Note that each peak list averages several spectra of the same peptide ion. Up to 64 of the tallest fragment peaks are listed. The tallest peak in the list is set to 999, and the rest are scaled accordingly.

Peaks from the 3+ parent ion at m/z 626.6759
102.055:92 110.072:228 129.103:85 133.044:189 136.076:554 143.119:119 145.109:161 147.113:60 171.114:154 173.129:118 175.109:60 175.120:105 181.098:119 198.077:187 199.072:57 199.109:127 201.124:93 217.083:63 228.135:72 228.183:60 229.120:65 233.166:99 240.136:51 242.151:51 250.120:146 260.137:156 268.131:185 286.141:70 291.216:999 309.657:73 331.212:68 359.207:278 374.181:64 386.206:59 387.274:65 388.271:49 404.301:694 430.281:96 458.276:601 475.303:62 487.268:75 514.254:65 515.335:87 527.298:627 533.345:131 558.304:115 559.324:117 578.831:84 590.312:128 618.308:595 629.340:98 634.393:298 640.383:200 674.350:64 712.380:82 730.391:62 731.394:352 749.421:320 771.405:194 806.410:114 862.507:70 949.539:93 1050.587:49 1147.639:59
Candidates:
- [iTRAQ4plex]-DVVC[Carbamidomethyl]IPTSIDTELK[iTRAQ4plex] (99%)
Modifications: an iTRAQ 4-plex tag on the N-terminus, carbamidomethylation on C4 and an iTRAQ 4-plex tag on K14
Explained intensity: 63%
Bonds covered: 13 of 13
Source protein: Ribose-5-phosphate isomerase (PF3D7_0514600, Q8I3W2)
Ion assignments:
102.055 92 imm E
110.072 228 ?
129.103 85 ?
133.044 189 imm C(cam)
136.076 554 ?
143.119 119 ?
145.109 161 tag ion
147.113 60 ?
171.114 154 int(PT-CO)
173.129 118 int(SI-CO)
175.109 60 ?
175.120 105 ?
181.098 119 int(PT-H2O)
198.077 187 ?
199.072 57 int(DT-H2O)
199.109 127 int(PT)
201.124 93 int(SI)
217.083 63 int(DT)
228.135 72 ?
228.183 60 ?
229.120 65 int(ID)
233.166 99 ?
240.136 51 ?
242.151 51 ?
250.120 146 ?
260.137 156 b_1
268.131 185 int(PTS-H2O)
286.141 70 int(PTS)
291.216 999 y_1
309.657 73 ?
331.212 68 a_2
359.207 278 b_2
374.181 64 ?
386.206 59 ?
387.274 65 y_2-NH3
388.271 49 ?
404.301 694 y_2
430.281 96 a_3
458.276 601 b_3
475.303 62 ?
487.268 75 ?
514.254 65 int(PTSID)
515.335 87 y_3-H2O
527.298 627 ?
533.345 131 y_3
558.304 115 ?
559.324 117 ?
578.831 84 ?
590.312 128 a_4
618.308 595 b_4
629.340 98 ?
634.393 298 y_4
640.383 200 ?
674.350 64 ?
712.380 82 ?
730.391 62 ?
731.394 352 b_5
749.421 320 y_5
771.405 194 ?
806.410 114 ?
862.507 70 y_6
949.539 93 y_7
1050.587 49 y_8
1147.639 59 y_9

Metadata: The origin of the sample is Plasmodium falciparum. The method of fragmentation was HCD.